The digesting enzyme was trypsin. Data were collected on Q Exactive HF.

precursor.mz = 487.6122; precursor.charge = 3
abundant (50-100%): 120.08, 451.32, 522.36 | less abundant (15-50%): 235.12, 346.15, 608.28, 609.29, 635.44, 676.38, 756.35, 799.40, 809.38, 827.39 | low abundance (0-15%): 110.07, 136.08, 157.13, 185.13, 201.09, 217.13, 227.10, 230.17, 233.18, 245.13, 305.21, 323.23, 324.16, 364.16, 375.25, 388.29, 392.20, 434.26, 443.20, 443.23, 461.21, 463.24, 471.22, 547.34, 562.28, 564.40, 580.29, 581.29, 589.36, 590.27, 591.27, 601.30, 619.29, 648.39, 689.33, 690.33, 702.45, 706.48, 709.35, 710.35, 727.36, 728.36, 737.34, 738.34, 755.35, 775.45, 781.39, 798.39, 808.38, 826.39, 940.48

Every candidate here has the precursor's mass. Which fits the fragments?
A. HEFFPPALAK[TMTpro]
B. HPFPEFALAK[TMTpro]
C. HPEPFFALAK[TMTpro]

C, peptide HPEPFFALAK[TMTpro]. The b and y ion matches total 6 for A, 8 for B and 10 for C.

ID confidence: almost certain
Explained peaks: 522.36 y2; 451.32 y1; 120.08 F immonium; 346.15 b3-H2O; 635.44 y3; 608.28 b5; 235.12 b2; 364.16 b3; 826.39 b7; 755.35 b6; 157.13 internal-AL-CO; 110.07 H immonium; 305.21 intact tag; 706.48 y4; 392.20 internal-PFF; 737.34 b6-H2O; 227.10 internal-PE; 461.21 b4; 808.38 b7-H2O; 463.24 internal-PFFA; 798.39 a7; 245.13 internal-PF; 185.13 internal-AL; 590.27 b5-H2O; 471.22 internal-PEPF; 217.13 internal-PF-CO; 443.20 b4-H2O; 727.36 a6; 324.16 internal-PEP; 580.29 a5; 689.33 internal-PEPFFA